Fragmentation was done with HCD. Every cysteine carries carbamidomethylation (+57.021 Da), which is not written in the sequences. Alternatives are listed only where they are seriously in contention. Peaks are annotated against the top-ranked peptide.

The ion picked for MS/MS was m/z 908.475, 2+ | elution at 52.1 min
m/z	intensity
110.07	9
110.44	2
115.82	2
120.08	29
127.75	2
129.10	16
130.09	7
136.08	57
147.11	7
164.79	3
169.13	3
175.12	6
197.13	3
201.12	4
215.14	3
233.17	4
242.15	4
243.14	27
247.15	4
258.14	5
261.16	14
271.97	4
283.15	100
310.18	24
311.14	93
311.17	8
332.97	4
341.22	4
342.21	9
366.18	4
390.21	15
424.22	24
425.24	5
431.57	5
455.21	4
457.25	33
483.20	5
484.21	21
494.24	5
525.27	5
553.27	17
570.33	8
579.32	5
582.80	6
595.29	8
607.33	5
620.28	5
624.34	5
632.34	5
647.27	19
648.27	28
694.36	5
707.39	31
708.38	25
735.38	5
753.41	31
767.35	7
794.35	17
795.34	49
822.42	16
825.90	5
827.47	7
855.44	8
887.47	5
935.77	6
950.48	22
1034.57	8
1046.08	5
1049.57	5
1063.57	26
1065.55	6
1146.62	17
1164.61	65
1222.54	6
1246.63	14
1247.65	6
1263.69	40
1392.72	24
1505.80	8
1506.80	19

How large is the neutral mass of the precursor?
Applying (m/z − 1.00728) × 2 yields 1814.935 Da.

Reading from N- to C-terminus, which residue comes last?
Lysine (K)

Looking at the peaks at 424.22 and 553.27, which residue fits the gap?
Spacing 129.05 -> glutamate (E), residue mass 129.04.

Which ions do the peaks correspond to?
147.11: y1, 310.18: y2, 457.25: y3, 570.33: y4, 707.39: y5, 822.42: y6, 950.48: y7, 1063.57: y8, 1164.61: y9, 582.80: y9(2+), 1263.69: y10, 632.34: y10(2+), 1392.72: y11, 1505.80: y12, 753.41: y12(2+), 311.14: b2, 424.22: b3, 553.27: b4, 1246.63: b10, 1506.80: b12, 129.10: y1-H2O, 130.09: y1-NH3, 1146.62: y9-H2O, 735.38: b6-H2O, 283.15: a2, 525.27: a4, 197.13: TL-H2O internal, 201.12: VT internal, 215.14: TL internal, 233.17: FL-CO internal, 242.15: LQ internal, 243.14: LE internal, 261.16: FL internal, 342.21: LEV internal, 366.18: DHI internal, 390.21: FLE internal, 494.24: LQDH internal, 110.07: H immonium, 120.08: F immonium, 136.08: Y immonium

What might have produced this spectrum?
YFLEVTLQDHIFYK
P(correct): 99%

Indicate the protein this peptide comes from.
Cyclin-J-like protein (CCNJL, Q8IV13), residues 235 to 248.

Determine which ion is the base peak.
The annotation at m/z 283.15 is a2, which stands for the first 2 residues (YF), charge 1+, minus CO.